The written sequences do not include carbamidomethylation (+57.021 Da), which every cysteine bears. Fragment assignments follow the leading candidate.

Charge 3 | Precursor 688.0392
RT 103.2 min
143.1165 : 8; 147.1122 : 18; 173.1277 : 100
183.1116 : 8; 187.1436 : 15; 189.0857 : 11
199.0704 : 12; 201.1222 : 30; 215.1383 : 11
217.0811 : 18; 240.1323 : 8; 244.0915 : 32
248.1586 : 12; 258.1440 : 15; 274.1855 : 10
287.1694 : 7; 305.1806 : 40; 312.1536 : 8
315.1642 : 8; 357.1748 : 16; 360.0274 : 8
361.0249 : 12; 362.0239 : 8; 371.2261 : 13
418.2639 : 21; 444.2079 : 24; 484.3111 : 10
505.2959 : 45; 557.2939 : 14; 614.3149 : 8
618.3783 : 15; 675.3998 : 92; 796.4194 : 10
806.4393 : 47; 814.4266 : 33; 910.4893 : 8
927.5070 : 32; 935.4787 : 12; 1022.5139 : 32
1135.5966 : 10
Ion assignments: [(147.1122, "y1"), (173.1277, "a2"), (183.1116, "b2-H2O"), (189.0857, "internal SE-CO"), (199.0704, "internal SE-H2O"), (201.1222, "b2"), (217.0811, "internal SE"), (240.1323, "internal KE-H2O"), (244.0915, "internal NE"), (248.1586, "y2"), (258.1440, "internal KE"), (287.1694, "a3"), (305.1806, "y3"), (315.1642, "b3"), (357.1748, "internal LNE"), (371.2261, "internal EIK"), (418.2639, "y4"), (444.2079, "b4"), (484.3111, "internal IKEI"), (505.2959, "y5"), (557.2939, "b5"), (618.3783, "y6"), (675.3998, "y7"), (796.4194, "b7-H2O"), (806.4393, "y8"), (814.4266, "b7"), (910.4893, "b8-NH3"), (927.5070, "b8"), (935.4787, "y9"), (1022.5139, "y10"), (1135.5966, "y11")]
Match: SLNEIKEILSEMGLSLGTK (prob. 0.99)
Modified residues: none
Taxon: Nitrospira moscoviensis
Residues the ladder does not order: S1-L2, K6-E7

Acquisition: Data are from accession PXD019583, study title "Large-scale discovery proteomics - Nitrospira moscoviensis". Biological source: Nitrospira moscoviensis. Sample details: run type: fraction series; strain: M-1; genome: NZ_CP011801.1; material: cells; medium: NOB mineral salts medium with nitrite; setting: membrane bioreactor, steady state; extract: soluble protein fraction, high pH reversed-phase fractionated; fraction: high pH fraction 6. Digestion protease: trypsin. Data were collected on Q Exactive.